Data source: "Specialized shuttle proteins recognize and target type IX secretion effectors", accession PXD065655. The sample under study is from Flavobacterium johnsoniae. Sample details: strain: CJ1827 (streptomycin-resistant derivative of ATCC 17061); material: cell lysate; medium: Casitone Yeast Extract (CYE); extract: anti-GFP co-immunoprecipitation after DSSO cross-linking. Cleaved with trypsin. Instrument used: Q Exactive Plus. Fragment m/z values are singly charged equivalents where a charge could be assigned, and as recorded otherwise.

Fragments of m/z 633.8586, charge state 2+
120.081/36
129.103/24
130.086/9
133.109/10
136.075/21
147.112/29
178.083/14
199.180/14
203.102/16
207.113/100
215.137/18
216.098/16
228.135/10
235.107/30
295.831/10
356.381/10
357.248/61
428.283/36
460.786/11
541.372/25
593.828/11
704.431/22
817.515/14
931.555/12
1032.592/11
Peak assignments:
147.112  y1 +K
357.248  y3 +PI
428.283  y4 +A
541.372  y5 +I
704.431  y6 +Y
817.515  y7 +L
931.555  y8 +N
1032.592  y9 +T
235.107  b2 +SF
129.103  y1-H2O
130.086  y1-NH3
207.113  a2
216.098  int. TN
228.135  int. NL
120.081  F immonium
136.075  Y immonium
Peptide candidates:
1. SFTNLYIAPIK [0.99]
Modifications: none
Molecular formula: C61H95N13O16
Explained intensity: 80%
Cleavages seen: 8 of 10